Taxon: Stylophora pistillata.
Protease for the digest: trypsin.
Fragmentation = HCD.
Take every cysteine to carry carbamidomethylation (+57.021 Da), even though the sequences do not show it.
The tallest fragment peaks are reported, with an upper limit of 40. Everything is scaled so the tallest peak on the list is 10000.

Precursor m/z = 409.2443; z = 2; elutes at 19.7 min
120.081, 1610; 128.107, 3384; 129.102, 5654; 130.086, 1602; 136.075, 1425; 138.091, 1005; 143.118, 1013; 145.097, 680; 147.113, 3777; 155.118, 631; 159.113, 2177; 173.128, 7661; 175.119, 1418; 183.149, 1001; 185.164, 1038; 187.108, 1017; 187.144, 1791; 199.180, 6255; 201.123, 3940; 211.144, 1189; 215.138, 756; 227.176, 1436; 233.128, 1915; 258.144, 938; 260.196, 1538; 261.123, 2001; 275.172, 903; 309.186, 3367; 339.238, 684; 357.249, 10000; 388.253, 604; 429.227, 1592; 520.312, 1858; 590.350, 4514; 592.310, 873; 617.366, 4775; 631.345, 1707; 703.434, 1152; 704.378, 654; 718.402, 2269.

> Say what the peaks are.
y1 (147.113); y2 (260.196); y3 (357.249); y4 (520.312); y5 (617.366); y5^2+ (309.186); b2 (201.123); y1-H2O (129.102); y1-NH3 (130.086); y3-H2O (339.238); a2 (173.128); int PL-CO (183.149); int PL (211.144); int PY-CO (233.128); int PY (261.123); Imm-Y (136.075)

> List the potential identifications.
VTPYPLK (prob. 99%)

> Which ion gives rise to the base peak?
m/z 357.249 is y3: the last 3 residues (PLK), charge 1+.

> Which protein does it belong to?
Synaptic vesicle membrane protein VAT-1-like (vat1, A0A2B4S7K1), residues 333 to 339.

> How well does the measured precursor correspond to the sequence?
m/z (calc) = 409.2445; error = -0.6 ppm.